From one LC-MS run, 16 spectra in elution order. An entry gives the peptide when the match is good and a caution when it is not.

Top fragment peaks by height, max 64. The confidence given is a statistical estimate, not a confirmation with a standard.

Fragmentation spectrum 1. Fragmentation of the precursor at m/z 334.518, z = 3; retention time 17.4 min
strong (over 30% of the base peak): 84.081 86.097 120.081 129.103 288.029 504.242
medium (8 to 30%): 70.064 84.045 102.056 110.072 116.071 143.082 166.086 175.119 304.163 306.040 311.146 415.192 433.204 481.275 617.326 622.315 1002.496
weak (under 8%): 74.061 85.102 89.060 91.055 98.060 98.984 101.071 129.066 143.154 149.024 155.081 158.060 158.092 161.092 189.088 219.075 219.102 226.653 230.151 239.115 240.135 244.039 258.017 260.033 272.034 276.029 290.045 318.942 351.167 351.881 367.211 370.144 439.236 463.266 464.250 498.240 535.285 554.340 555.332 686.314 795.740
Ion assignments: no ion series assigned
Interpretation: none found

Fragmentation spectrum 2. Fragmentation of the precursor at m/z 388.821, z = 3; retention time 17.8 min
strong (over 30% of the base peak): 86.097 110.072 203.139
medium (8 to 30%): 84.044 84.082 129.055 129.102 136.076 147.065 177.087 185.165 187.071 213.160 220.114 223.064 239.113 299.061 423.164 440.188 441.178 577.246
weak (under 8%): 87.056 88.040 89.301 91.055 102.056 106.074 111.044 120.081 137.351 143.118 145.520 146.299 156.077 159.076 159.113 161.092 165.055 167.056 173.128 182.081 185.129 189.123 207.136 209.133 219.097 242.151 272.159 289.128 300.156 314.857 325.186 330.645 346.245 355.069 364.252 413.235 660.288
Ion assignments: no ion series assigned
Interpretation: no peptide assigned

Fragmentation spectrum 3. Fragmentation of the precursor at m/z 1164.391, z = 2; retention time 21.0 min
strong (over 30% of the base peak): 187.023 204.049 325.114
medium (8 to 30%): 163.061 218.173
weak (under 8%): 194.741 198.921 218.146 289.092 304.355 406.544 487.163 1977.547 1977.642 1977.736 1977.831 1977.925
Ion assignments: no ion series assigned
Interpretation: unknown

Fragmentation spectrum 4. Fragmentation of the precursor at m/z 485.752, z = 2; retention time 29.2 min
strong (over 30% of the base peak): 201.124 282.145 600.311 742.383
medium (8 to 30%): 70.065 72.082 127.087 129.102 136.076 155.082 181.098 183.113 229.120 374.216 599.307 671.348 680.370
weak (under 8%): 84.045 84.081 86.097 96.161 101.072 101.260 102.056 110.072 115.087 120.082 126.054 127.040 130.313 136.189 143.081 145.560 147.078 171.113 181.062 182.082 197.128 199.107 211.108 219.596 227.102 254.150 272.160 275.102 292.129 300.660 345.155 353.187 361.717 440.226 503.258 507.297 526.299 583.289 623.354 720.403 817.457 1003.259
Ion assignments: y4 = 374.22, y5 = 503.26, y6 = 600.31, y6(2+) = 300.66, y7 = 671.35, y8 = 742.38, b2 = 229.12, y2-H2O = 143.08, y6-NH3 = 583.29, b2-H2O = 211.11, b3-H2O = 282.15, b4-H2O = 353.19, a1 = 102.06, a2 = 201.12, a3 = 272.16, internal VA = 171.11, internal PE-CO = 199.11, internal PE = 227.10, internal PEGR = 440.23, Imm-P = 70.07, Imm-V = 72.08, Imm-E-H2O = 84.05
Interpretation: EVAAPEGRAA
Confidence: 95%
Modifications: none
Intensity explained: 63%
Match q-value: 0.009

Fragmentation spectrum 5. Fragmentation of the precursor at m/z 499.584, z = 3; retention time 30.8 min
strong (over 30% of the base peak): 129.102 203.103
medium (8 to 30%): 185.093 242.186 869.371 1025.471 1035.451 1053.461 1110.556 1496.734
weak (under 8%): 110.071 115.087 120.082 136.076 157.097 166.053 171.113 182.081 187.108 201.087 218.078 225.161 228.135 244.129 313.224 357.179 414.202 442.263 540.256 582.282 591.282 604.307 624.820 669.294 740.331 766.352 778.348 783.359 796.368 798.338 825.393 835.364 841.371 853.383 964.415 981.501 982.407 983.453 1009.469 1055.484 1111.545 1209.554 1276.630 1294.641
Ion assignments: no ion series assigned
Interpretation: not identified

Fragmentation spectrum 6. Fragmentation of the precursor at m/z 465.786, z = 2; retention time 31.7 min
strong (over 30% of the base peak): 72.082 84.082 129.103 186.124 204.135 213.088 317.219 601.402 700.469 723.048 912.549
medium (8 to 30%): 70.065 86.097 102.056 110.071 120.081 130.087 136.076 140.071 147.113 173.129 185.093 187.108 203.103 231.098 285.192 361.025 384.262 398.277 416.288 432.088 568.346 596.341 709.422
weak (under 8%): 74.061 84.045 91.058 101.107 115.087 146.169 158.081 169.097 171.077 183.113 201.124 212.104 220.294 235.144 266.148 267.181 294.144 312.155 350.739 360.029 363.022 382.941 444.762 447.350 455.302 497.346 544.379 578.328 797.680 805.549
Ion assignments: no ion series assigned
Interpretation: unidentified

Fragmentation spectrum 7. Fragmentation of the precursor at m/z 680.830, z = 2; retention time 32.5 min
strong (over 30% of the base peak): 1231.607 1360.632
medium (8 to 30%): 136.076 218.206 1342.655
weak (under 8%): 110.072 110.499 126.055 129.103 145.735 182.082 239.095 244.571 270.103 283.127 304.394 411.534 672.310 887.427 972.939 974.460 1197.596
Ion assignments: y1 = 182.08, y2 = 283.13, y7 = 887.43, y8 = 974.46, y10 = 1231.61, precursor-NH3(2+) = 672.31, Imm-Y = 136.08
Interpretation: ETRSPSRTYTY
Confidence: 95%
Modifications: none
Intensity explained: 29%
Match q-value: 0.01

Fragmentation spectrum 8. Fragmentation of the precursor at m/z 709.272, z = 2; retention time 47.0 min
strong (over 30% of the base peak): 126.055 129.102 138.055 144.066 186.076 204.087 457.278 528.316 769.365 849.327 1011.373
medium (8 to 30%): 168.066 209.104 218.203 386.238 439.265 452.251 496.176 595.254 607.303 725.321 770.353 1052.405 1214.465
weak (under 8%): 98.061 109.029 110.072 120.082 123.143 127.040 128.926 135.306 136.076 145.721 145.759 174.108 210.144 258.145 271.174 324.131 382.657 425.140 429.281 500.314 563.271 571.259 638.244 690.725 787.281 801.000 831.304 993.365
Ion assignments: no ion series assigned
Interpretation: not identified

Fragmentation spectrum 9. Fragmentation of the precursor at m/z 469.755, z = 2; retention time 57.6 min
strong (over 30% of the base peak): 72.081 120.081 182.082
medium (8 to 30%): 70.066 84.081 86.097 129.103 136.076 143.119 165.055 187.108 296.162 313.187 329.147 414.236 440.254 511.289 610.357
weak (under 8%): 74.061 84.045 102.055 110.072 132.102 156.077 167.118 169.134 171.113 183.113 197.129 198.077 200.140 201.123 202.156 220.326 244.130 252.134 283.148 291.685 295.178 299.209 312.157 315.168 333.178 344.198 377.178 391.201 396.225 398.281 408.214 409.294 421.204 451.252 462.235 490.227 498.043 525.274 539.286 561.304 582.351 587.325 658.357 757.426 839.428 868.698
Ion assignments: y1 = 182.08, y2 = 329.15, y4 = 525.27, b2 = 187.11, b4 = 414.24, b5 = 511.29, b6 = 610.36, b7 = 757.43, b4-H2O = 396.23, internal PV-CO = 169.13, internal PV = 197.13, internal PVF = 344.20, Imm-P = 70.07, Imm-V = 72.08, Imm-L/I = 86.10, Imm-F = 120.08, Imm-Y = 136.08
Interpretation: SVINPVFY
Confidence: 85%
Other contenders: another sequence or form (15%)
Modifications: none
Intensity explained: 62%
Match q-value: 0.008

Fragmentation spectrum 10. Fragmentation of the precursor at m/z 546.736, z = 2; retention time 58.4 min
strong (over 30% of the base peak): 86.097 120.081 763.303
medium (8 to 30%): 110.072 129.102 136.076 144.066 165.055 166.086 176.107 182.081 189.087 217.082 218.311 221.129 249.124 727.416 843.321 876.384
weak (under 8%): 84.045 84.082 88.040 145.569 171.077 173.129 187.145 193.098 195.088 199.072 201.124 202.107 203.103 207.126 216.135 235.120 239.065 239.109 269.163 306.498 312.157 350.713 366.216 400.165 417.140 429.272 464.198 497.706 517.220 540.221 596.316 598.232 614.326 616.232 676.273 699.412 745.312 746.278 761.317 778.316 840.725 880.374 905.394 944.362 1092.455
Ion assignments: no ion series assigned
Interpretation: none found

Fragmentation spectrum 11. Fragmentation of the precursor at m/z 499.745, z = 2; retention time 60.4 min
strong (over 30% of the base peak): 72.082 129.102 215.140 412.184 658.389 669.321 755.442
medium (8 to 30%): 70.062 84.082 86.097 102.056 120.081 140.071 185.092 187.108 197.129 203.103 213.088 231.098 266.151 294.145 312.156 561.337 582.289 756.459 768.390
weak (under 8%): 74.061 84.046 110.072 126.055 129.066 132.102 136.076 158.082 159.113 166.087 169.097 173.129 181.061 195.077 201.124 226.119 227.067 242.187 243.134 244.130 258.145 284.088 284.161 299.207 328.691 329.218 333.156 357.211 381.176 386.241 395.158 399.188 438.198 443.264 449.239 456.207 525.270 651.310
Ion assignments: no ion series assigned
Interpretation: none found

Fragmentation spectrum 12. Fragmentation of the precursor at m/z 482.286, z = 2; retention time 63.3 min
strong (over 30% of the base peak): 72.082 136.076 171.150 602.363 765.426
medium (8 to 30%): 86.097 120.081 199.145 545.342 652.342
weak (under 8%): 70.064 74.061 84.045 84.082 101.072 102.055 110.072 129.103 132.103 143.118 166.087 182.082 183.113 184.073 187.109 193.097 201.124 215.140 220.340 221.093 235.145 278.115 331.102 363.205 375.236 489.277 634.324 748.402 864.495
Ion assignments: y1 = 132.10, y3 = 375.24, y5 = 545.34, y6 = 602.36, y7 = 765.43, y8 = 864.50, b2 = 199.15, y7-NH3 = 748.40, a2 = 171.15, internal IS-H2O = 183.11, internal YG-CO = 193.10, internal IS = 201.12, internal YG = 221.09, internal YGG = 278.12, Imm-V = 72.08, Imm-L/I = 86.10, Imm-Y = 136.08
Interpretation: VVYGGISRL
Confidence: 98%
Modifications: none
Intensity explained: 84%
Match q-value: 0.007

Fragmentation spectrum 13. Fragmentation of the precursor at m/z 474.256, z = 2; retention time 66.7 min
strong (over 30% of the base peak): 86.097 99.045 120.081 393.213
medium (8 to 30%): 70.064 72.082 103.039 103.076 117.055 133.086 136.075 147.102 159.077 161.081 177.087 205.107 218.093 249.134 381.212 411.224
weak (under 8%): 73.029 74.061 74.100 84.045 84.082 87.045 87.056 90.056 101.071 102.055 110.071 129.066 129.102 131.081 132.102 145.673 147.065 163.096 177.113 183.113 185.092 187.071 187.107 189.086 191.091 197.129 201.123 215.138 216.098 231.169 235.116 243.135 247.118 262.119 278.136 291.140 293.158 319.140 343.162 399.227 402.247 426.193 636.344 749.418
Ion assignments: no ion series assigned
Interpretation: no confident match

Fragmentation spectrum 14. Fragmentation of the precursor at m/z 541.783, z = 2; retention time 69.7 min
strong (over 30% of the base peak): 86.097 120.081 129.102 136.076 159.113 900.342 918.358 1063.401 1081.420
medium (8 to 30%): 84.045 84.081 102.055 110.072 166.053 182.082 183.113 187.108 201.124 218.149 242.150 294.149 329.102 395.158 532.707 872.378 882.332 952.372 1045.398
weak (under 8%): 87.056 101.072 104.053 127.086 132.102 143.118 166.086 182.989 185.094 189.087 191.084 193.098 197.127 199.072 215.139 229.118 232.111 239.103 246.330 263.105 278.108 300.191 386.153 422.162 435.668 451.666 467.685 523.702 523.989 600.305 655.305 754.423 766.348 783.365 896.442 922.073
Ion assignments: y1 = 166.05, y2 = 294.15, y5 = 655.31, y6 = 783.37, y7 = 896.44, b2 = 187.11, b3 = 300.19, y1-CH4SO = 102.06, y6-NH3 = 766.35, a2 = 159.11, Imm-Q-NH3 = 84.05, Imm-K-NH3 = 84.08, Imm-L/I = 86.10, Imm-Q = 101.07, Imm-M = 104.05, Imm-F = 120.08
Interpretation: SVIQDFVKM(ox)
Confidence: 35%
Other contenders: another sequence or form (65%)

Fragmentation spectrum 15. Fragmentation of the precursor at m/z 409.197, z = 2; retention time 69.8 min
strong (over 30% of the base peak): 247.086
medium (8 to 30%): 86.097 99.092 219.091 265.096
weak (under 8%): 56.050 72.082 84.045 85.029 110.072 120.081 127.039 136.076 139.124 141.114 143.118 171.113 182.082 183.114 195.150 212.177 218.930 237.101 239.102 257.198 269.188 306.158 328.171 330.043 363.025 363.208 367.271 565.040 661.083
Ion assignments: no ion series assigned
Interpretation: none found

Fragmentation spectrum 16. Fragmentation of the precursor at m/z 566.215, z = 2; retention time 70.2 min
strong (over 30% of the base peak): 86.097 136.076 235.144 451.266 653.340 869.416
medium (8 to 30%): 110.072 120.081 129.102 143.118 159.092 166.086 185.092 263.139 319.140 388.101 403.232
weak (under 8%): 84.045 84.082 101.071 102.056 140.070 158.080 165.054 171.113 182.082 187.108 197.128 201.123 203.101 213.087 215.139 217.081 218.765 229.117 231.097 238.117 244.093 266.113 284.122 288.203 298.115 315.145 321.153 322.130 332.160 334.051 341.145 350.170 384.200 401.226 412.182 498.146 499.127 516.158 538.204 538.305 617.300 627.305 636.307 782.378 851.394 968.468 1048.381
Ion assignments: no ion series assigned
Interpretation: no peptide assigned

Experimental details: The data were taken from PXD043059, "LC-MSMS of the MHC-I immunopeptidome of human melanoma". Species of origin: Homo sapiens. Sample conditions: extract: MHC class I immunoprecipitated peptides. Protease: none. Spectrometer: orbitrap.